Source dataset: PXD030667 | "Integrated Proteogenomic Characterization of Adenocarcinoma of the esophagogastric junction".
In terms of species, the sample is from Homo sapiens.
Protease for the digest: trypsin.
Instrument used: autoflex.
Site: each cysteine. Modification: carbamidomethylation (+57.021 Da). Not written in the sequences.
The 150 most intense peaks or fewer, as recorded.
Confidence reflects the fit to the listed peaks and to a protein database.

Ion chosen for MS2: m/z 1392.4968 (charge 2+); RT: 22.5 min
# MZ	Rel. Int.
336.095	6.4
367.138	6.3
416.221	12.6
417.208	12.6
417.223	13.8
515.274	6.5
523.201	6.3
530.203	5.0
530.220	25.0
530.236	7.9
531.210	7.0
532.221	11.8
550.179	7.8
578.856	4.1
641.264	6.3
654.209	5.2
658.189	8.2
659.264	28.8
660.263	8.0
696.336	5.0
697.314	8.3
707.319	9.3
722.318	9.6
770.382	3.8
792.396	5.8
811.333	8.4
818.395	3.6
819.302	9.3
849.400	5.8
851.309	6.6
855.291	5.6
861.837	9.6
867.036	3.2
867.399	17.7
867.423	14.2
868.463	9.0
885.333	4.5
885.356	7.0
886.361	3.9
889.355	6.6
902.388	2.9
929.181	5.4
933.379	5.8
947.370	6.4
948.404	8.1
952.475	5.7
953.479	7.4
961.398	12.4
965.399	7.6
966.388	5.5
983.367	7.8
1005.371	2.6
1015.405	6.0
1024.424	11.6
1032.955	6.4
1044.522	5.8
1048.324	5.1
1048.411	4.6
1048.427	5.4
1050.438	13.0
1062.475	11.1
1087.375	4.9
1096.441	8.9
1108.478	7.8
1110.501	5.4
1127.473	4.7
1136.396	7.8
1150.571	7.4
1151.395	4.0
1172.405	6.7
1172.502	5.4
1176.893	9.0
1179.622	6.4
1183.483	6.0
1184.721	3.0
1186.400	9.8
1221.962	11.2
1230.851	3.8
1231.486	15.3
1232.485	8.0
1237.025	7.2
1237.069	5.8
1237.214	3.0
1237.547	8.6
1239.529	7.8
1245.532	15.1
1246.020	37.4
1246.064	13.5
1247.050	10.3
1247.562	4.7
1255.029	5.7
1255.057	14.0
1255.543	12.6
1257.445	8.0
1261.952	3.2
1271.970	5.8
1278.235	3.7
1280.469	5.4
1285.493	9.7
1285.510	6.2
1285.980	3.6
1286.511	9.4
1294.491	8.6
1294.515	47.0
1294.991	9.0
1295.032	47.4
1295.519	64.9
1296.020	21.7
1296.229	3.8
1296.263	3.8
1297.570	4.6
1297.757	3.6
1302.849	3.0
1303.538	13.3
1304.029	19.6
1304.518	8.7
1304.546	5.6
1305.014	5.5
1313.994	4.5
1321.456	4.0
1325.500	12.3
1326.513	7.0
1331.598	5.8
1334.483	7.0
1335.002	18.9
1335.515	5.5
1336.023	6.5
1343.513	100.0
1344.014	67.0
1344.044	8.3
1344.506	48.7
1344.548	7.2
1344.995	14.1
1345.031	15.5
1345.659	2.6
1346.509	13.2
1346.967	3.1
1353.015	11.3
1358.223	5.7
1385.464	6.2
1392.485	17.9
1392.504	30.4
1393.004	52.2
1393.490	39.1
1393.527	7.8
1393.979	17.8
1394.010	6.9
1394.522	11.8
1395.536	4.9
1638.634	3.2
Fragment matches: 416.221 y4, 515.274 y5, 811.333 y7, 965.399 y9, 530.220 b4, 659.264 b5, 885.356 b7, 1261.952 b21^2, 770.382 y8-H3PO4, 851.309 y8-NH3, 867.423 y9-H3PO4, 947.370 y9-H2O, 1048.427 y10-H3PO4, 1257.445 y11-H2O, 1176.893 y20-NH3^2, 641.264 b5-H2O, 1239.529 b10-H3PO4, 1343.513 parent-H3PO4^2, 1392.504 parent^2, 336.095 T[Phospho]PG internal, 660.263 b5 iso1, 886.361 b7 iso1, 1344.014 parent-H3PO4^2 iso1, 1344.506 parent-H3PO4^2 iso2, 1393.004 parent^2 iso1
First choice: REEDEPEERS[Phospho]GDET[Phospho]PGS[Phospho]EVPGDK
ID confidence: uncertain
Observed mass: 2782.979 Da